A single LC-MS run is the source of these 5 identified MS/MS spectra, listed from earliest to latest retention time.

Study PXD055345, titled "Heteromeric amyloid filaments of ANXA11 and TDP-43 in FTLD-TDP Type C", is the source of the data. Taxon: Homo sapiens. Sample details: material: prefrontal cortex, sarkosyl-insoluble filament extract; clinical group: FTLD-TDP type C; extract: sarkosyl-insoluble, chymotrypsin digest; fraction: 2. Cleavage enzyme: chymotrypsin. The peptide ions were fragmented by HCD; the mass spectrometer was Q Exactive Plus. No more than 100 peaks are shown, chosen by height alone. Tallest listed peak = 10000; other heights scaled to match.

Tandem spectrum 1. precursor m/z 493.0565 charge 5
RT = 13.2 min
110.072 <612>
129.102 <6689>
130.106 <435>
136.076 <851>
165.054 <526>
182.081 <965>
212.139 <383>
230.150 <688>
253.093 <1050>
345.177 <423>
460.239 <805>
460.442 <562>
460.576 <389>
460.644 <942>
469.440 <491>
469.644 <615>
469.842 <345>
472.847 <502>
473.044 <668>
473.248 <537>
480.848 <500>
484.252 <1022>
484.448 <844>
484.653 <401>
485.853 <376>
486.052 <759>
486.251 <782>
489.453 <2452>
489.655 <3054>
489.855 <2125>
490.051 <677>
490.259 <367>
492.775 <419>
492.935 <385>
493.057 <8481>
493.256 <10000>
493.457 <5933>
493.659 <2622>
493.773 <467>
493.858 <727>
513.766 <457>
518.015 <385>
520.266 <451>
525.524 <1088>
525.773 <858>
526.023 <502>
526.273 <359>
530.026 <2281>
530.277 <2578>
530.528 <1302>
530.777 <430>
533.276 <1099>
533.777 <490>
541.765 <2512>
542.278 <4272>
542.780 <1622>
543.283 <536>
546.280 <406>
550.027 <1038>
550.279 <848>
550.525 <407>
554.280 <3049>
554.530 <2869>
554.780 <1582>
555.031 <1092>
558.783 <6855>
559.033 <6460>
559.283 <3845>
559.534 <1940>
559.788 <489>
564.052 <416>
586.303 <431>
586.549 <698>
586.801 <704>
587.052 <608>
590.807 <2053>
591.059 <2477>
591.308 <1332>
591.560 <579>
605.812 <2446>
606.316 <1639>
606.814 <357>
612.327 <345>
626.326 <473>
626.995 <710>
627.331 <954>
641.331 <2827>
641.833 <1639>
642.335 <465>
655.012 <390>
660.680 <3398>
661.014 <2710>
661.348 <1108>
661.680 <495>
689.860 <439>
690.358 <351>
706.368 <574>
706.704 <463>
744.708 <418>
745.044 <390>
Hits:
1) TKDHTVRSTGPAKSRDGERTVY (prob. 99%)
Fragment matches: 110.072 H immonium, 136.076 Y immonium, 182.081 y1, 212.139 b2-H2O, 230.150 b2, 345.177 b3, 460.239 y12+++, 460.576 y12+++ M+1, 472.847 y21^5, 473.044 y21^5 M+1, 473.248 y21^5 M+2, 489.453 p-H2O^5, 489.655 p-NH3^5, 489.855 p-NH3^5 M+1, 490.051 p-NH3^5 M+2, 493.057 p^5, 493.256 p^5 M+1, 493.457 p^5 M+2, 493.659 p^5 M+3, 513.766 b9++, 533.276 b10-H2O++, 533.777 b10-H2O++ M+1, 541.765 y9++, 542.278 b10++, 542.780 b10++ M+1, 543.283 b10++ M+2, 590.807 b11++, 591.308 b11++ M+1, 605.812 y10++, 606.316 y10++ M+1, 606.814 y10++ M+2, 626.326 b12++, 626.995 y17+++, 627.331 y17+++ M+1, 641.331 y11++, 641.833 y11++ M+1, 642.335 y11++ M+2, 660.680 y18+++, 661.014 y18+++ M+1, 661.348 y18+++ M+2, 661.680 y18+++ M+3, 689.860 y12++, 690.358 y12++ M+1, 706.368 y19+++, 706.704 y19+++ M+1, 744.708 y20+++, 745.044 y20+++ M+1

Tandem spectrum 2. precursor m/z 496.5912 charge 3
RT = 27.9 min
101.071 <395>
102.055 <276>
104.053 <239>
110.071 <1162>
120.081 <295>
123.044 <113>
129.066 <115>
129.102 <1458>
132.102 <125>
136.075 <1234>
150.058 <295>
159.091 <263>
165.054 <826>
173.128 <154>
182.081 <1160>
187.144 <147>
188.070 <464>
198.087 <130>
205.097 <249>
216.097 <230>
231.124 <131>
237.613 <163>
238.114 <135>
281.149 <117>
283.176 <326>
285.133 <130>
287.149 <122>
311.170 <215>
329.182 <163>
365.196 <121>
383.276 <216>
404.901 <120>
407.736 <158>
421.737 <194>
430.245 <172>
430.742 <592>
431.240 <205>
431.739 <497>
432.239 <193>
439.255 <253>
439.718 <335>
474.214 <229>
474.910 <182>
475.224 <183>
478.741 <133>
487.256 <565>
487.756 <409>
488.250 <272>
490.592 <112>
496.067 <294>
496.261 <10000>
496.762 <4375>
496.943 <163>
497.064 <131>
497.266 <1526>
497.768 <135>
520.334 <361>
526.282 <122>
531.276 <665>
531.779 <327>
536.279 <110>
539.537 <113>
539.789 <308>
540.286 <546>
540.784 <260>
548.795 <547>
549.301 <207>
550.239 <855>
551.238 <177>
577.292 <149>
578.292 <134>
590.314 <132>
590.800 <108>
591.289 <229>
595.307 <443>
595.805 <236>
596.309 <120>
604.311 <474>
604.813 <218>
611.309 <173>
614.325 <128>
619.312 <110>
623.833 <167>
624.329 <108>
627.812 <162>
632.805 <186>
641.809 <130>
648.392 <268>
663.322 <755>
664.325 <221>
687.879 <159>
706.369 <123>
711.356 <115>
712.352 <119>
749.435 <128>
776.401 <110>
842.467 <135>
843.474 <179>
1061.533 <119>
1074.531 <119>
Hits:
1) RILHQTQDSQVY (prob. 99%)
Fragment matches: 101.071 Q immonium, 110.071 H immonium, 136.075 Y immonium, 182.081 y1, 281.149 y2, 383.276 b3, 430.245 b7-H2O++, 430.742 b7-NH3++, 431.240 b7-NH3++ M+1, 439.255 b7++, 488.250 b8-NH3++, 490.592 p-H2O+++, 520.334 b4, 531.276 b9-H2O++, 531.779 b9-H2O++ M+1, 540.286 b9++, 540.784 b9++ M+1, 595.307 b10-H2O++, 595.805 b10-H2O++ M+1, 596.309 b10-H2O++ M+2, 604.311 b10++, 604.813 b10++ M+1, 648.392 b5, 749.435 b6

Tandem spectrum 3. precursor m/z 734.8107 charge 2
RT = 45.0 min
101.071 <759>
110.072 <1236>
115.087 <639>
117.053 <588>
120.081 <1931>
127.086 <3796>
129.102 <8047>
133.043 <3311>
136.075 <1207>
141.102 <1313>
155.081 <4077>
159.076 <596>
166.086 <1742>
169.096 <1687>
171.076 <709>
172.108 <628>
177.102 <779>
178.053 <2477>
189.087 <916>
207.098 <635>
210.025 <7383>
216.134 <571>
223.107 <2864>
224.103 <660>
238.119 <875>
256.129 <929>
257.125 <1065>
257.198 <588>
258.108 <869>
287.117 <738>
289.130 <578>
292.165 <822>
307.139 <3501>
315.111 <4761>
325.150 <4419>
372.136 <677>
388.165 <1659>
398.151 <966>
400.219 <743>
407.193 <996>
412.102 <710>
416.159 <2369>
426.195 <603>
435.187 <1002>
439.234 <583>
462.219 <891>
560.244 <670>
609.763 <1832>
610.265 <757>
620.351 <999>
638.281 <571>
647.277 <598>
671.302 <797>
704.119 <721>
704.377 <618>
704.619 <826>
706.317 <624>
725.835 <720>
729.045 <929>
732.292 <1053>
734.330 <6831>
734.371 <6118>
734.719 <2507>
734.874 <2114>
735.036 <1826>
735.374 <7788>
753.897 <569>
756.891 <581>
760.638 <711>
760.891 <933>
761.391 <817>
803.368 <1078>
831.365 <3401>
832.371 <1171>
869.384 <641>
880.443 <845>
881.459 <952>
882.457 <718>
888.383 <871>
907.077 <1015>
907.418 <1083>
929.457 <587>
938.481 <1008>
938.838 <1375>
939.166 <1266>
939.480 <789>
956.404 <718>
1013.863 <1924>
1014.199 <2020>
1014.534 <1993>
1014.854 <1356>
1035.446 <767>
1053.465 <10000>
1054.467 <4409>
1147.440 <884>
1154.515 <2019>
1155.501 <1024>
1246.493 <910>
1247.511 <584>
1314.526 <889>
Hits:
1) GPC[+57.0215]TPSSKDC[+57.0215]GVGF (prob. 99%)
Fragment matches: 120.081 F immonium, 127.086 a2, 133.043 C(cam) immonium, 155.081 b2, 166.086 y1, 223.107 y2, 287.117 a3, 315.111 b3, 388.165 a4, 398.151 b4-H2O, 400.219 int. PSSK, 416.159 b4, 426.195 y8-H2O++, 435.187 y8++, 869.384 y8, 956.404 y9, 1035.446 y10-H2O, 1053.465 y10, 1054.467 y10 M+1, 1147.440 b11, 1154.515 y11, 1246.493 b12, 1314.526 y12

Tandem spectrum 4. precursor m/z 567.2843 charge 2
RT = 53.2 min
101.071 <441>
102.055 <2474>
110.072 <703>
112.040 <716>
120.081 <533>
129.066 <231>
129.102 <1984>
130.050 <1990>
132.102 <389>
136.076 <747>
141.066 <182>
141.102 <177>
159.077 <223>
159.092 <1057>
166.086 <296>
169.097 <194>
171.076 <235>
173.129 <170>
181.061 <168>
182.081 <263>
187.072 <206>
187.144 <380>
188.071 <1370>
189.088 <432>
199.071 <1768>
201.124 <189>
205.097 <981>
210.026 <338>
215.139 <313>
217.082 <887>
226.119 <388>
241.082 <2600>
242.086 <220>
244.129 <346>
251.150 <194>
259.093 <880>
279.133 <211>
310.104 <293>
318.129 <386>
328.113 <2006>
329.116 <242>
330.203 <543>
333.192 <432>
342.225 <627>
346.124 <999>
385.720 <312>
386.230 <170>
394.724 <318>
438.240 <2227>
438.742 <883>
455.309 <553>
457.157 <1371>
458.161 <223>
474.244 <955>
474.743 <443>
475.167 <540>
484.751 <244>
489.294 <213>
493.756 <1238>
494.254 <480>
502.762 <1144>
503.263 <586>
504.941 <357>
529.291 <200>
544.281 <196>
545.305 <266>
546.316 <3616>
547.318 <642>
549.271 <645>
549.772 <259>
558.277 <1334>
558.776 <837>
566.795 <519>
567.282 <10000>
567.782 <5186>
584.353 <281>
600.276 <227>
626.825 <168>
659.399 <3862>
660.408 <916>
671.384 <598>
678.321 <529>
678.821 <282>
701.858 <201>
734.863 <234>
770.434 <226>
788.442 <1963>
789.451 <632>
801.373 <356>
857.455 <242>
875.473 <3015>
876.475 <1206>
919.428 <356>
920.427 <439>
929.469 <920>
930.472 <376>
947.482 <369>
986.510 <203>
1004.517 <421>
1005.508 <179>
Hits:
1) [+42.0106]-SESELGRKW (prob. 99%)
Fragment matches: 102.055 a1, 130.050 b1, 159.092 W immonium, 189.088 int. ES-CO, 199.071 int. ES-H2O, 205.097 y1, 217.082 int. ES, 241.082 b2-H2O, 242.086 b2-H2O M+1, 259.093 b2, 318.129 a3, 328.113 b3-H2O, 329.116 b3-H2O M+1, 330.203 y5++, 333.192 y2, 342.225 int. GRK, 346.124 b3, 385.720 y6-H2O++, 394.724 y6++, 438.240 y7++, 438.742 y7++ M+1, 455.309 int. LGRK, 457.157 b4-H2O, 458.161 b4-H2O M+1, 475.167 b4, 489.294 y3, 493.756 y8-H2O++, 494.254 y8-H2O++ M+1, 502.762 y8++, 503.263 y8++ M+1, 529.291 y4-NH3, 546.316 y4, 547.318 y4 M+1, 558.277 p-H2O++, 558.776 p-H2O++ M+1, 567.282 p++, 567.782 p++ M+1, 659.399 y5, 660.408 y5 M+1, 770.434 y6-H2O, 788.442 y6, 789.451 y6 M+1, 801.373 b7, 875.473 y7, 876.475 y7 M+1, 929.469 b8, 930.472 b8 M+1, 986.510 y8-H2O, 1004.517 y8

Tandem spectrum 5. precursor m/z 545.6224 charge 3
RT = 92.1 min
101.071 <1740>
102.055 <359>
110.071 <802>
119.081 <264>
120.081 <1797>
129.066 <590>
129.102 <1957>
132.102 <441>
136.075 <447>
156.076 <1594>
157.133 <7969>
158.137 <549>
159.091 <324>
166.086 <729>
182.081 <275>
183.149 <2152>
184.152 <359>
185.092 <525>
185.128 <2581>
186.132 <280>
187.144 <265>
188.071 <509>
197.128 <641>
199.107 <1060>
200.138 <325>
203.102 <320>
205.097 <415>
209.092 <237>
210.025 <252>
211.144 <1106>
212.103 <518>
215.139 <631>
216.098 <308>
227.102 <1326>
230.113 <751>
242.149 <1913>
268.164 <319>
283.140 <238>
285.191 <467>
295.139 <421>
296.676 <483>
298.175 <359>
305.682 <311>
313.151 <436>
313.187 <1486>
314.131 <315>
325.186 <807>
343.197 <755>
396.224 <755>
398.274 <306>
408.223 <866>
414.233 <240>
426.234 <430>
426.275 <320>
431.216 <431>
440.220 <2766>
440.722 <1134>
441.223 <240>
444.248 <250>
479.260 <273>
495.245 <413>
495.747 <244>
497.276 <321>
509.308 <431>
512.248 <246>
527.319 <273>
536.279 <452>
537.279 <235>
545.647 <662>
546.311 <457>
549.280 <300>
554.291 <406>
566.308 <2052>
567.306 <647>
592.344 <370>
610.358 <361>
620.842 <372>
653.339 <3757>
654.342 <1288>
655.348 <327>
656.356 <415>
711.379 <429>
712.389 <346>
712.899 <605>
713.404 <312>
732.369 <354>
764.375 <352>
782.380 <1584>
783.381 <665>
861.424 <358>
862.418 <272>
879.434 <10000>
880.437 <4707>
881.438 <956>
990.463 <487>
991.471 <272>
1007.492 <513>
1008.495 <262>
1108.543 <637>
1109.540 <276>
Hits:
1) AIGALTTQPESPRFF (prob. 99%)
Fragment matches: 101.071 Q immonium, 102.055 E immonium, 120.081 F immonium, 129.066 int. GA, 157.133 a2, 158.137 a2 M+1, 166.086 y1, 185.092 int. SP, 185.128 b2, 186.132 b2 M+1, 187.144 int. LT-CO, 197.128 int. LT-H2O, 199.107 int. PE-CO, 203.102 int. TT, 209.092 int. PE-H2O, 212.103 int. TQ-H2O, 215.139 int. LT, 227.102 int. PE, 230.113 int. TQ, 242.149 b3, 285.191 a4, 313.151 y2, 313.187 b4, 314.131 int. PES, 343.197 int. GALT, 398.274 a5, 426.275 b5, 431.216 y7-H2O++, 440.220 y7++, 440.722 y7++ M+1, 441.223 y7++ M+2, 444.248 int. LTTQ, 495.245 y8-H2O++, 495.747 y8-H2O++ M+1, 509.308 b6-H2O, 527.319 b6, 549.280 y4-NH3, 566.308 y4, 567.306 y4 M+1, 610.358 b7-H2O, 653.339 y5, 654.342 y5 M+1, 655.348 y5 M+2, 764.375 y6-H2O, 782.380 y6, 783.381 y6 M+1, 861.424 y7-H2O, 879.434 y7, 880.437 y7 M+1, 881.438 y7 M+2, 990.463 y8-NH3, 991.471 y8-NH3 M+1, 1007.492 y8, 1008.495 y8 M+1, 1108.543 y9, 1109.540 y9 M+1